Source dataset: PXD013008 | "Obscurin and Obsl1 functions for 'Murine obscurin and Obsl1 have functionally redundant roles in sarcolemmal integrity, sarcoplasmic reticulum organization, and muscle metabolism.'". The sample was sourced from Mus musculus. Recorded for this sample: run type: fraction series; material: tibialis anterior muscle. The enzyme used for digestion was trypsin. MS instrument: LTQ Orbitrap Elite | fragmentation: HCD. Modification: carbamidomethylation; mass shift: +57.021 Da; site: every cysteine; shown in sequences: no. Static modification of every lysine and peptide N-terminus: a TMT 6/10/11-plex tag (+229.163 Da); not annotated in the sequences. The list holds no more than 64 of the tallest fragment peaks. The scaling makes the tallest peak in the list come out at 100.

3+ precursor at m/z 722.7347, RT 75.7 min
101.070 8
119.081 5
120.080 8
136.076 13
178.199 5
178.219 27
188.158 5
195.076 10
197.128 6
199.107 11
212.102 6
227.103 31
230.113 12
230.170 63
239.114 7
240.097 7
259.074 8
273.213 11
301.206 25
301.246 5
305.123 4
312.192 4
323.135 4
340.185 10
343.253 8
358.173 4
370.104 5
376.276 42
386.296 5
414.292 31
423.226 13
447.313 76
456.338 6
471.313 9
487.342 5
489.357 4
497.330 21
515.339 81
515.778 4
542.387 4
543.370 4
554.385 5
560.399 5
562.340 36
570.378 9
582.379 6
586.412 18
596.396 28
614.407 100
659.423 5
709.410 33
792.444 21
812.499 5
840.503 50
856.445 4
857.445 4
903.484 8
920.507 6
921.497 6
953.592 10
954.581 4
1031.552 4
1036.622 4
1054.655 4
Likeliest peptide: ALTVPELTQQM(+15.99)FDAK (almost certain, 99%)
Modifications: oxidation on M11 | Elemental formula: C91[13C]8H162N20[15N]2O29S | Precursor mass error: +0.7 ppm | Share of listed intensity explained: 77% | Bonds covered: 11 of 14 | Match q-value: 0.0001 | Observed mass: 2165.182 Da | Residues the ladder does not order: P5-E6, T8-Q10
Fragment matches:
  614.407 b4
  515.339 b3
  447.313 y2
  230.170 cleaved tag
  840.503 b6
  376.276 y1
  562.340 y3
  709.410 y4
  227.103 internal PE
  414.292 b2
  596.396 b4-H2O
  301.206 b1
  497.330 b3-H2O
  792.444 y5-CH4SO
  586.412 a4
  230.113 internal TQ
  273.213 a1
  199.107 internal PE-CO
  340.185 internal PEL
  953.592 b7
  120.080 immonium F
  101.070 immonium Q
  920.507 y6-CH4SO
  212.102 internal TQ-H2O
  197.128 internal VP
  386.296 a2
  487.342 a3
  857.445 y5+i
  1036.622 b8-H2O
  856.445 y5
  358.173 internal TQQ